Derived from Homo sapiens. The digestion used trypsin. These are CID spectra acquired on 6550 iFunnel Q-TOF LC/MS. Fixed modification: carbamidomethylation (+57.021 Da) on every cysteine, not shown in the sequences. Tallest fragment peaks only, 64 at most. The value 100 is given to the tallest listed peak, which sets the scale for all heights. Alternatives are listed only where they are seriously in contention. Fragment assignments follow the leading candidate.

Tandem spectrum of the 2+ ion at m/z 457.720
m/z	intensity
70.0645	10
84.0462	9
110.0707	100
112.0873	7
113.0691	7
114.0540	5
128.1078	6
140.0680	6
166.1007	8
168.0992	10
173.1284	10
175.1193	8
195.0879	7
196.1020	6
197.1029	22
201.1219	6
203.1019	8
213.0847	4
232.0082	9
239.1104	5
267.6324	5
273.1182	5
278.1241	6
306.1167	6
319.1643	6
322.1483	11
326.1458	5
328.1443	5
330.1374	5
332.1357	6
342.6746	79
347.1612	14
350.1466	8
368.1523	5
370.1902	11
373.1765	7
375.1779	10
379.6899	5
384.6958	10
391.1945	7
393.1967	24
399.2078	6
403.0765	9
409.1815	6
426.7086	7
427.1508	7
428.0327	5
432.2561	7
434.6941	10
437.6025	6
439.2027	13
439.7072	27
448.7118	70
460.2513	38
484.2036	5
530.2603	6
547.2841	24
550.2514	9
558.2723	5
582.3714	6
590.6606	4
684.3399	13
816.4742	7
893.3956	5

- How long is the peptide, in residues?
  Peptide length = 8 residues.

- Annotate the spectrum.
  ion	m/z
y3 +GRD	347.1612
y4 +I	460.2513
y5 +S	547.2841
y6 +H	684.3399
y6++	342.6746
y7++ +T	393.1967
b3 +ETH	368.1523
b7++	391.1945
y2-NH3	273.1182
y3-NH3	330.1374
y5-NH3	530.2603
b2-H2O	213.0847
b3-H2O	350.1466
b5-H2O	550.2514
a2	203.1019
p-H2O++	448.7118
internal SI-CO	173.1284
internal SI	201.1219
internal TH	239.1104
internal THS	326.1458
Imm-H	110.0707
Imm-R-NH3	112.0873

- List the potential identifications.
  1. ETHSIGRD (99%)

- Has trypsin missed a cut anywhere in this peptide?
  Uncut after R7; total 1.

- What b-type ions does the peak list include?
  b3 and b7.

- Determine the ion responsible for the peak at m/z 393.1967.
  At m/z 393.1967: y7++, corresponding to the last 7 residues (THSIGRD), charge 2+.

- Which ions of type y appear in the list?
  y3, y4, y5, y6 and y7.